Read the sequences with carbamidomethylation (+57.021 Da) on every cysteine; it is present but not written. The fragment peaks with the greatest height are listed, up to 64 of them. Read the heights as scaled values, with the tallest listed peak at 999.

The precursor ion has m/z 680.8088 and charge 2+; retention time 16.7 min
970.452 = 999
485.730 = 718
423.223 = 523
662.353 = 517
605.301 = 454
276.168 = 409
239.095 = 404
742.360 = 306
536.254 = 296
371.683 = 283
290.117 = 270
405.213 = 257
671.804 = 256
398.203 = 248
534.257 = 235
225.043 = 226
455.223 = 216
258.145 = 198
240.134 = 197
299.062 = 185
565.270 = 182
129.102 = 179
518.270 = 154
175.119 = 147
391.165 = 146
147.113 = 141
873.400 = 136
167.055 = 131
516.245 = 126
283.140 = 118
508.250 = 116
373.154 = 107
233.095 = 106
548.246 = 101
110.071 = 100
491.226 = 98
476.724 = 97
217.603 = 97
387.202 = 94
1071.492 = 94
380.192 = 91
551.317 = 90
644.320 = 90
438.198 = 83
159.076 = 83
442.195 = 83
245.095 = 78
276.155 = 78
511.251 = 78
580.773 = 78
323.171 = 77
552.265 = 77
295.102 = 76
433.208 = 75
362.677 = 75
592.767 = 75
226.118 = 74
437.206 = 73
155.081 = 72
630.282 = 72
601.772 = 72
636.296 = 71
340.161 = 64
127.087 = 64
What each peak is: 110.071 = immonium H | 159.076 = b2 | 175.119 = y1 | 233.095 = internal-MT | 290.117 = b3 | 362.677 = y8-H2O^2 | 371.683 = y8^2 | 373.154 = b4-H2O | 391.165 = b4 | 437.206 = y9^2 | 476.724 = y10-H2O^2 | 485.730 = y10^2 | 518.270 = y6 | 536.254 = y11^2 | 592.767 = y12-H2O^2 | 601.772 = y12^2 | 605.301 = y7 | 630.282 = y13^2 | 671.804 = parent-H2O^2 | 742.360 = y8 | 873.400 = y9 | 970.452 = y10 | 1071.492 = y11
Plausible peptides:
* TGMTPMHSGAAGSR (very high, 99%)
Modifications: none; Formula: C53H89N19O19S2; Precursor error: +0.5 ppm; Explained intensity: 44%; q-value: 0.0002; From protein: Transcription elongation factor SPT6 (A0A0F7SV41); Protein positions: 1545-1558; Species: Phaffia rhodozyma; Precursor neutral mass: 1359.603 Da

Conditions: The sample was sourced from Phaffia rhodozyma. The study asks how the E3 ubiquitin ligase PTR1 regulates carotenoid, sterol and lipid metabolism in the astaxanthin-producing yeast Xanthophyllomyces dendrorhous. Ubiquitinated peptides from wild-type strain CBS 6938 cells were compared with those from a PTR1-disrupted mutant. Recorded for this sample: strain: CBS 6938; genotype: wild type; material: cells; time: 12 h culture; extract: K-ε-GG ubiquitin remnant peptide enrichment. The enzyme used for digestion was trypsin. Fragmentation was carried out by HCD, with Q Exactive HF-X as the instrument.